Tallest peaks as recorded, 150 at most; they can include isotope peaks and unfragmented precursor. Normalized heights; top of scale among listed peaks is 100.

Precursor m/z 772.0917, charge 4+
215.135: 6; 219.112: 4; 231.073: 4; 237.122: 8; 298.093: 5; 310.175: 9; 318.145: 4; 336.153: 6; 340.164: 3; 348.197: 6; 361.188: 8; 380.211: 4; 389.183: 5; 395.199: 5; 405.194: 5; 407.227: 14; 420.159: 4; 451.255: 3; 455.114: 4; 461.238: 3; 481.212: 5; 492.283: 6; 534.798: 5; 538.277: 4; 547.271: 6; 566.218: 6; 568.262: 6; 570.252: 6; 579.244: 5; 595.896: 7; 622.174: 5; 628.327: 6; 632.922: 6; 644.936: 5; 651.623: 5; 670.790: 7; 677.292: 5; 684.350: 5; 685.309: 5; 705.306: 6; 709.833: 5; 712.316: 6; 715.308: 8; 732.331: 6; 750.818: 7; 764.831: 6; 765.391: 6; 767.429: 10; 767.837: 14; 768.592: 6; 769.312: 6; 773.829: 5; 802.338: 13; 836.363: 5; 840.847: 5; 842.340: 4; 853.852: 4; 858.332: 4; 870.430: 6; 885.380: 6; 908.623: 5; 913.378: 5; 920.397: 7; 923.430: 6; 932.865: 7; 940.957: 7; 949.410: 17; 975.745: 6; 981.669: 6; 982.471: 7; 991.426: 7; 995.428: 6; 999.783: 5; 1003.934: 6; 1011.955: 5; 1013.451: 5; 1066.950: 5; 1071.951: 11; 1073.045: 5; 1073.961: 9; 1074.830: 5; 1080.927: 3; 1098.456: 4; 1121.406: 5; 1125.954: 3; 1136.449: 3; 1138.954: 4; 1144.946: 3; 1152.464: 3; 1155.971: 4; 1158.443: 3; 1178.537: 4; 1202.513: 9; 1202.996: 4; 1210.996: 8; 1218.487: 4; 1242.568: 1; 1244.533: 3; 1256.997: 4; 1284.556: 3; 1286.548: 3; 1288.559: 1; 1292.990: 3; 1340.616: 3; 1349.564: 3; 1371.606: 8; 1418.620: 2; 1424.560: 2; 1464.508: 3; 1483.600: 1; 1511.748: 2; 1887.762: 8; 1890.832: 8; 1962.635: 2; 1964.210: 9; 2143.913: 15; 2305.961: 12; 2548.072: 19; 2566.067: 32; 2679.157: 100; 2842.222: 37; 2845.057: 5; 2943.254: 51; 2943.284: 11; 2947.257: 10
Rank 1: AATYLYVC(cam)HYC(cam)HEGNHQDTLNMPYK (90%)
Modified residues: carbamidomethylation on C8 and carbamidomethylation on C11
Elemental formula: C135H193N37O41S3
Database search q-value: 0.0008
Source protein: Cysteine-rich secretory protein 4 (Crisp4, E9PVG4)
Position in protein: 210-234
Organism: Mus musculus
Measured neutral mass: 3084.338 Da
Stretches of unproven order: Y4-L5, Y6-V7, C11-N15, H16-T19, L20-N21, Y24-K25
Matched peaks:
310.18,y2
318.15,y5-NH3^2+
336.15,int. ATY
389.18,b4-H2O
407.23,y3
538.28,y4
715.31,y17^3+
765.39,y6
767.84,p-NH3^4+
913.38,y15-H2O^2+
920.40,b15^2+
995.43,y16-NH3^2+
1003.93,y16^2+
1152.46,y18^2+
1242.57,b10
2143.91,y17
2548.07,b21
2566.07,y20
2679.16,b22
2842.22,y22
2943.25,y23

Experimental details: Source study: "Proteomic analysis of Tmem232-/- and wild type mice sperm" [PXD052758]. Species: Mus musculus. Sample conditions: material: sperm from caudal epididymis; time: 8 weeks old; multiplexed genotypes: Tmem232 knockout and wild type. The peptides come from proteins digested with trypsin. Acquisition instrument: timsTOF Pro. These are deconvoluted peaks, so an ion of higher charge, the precursor included, can appear at its 1+ m/z.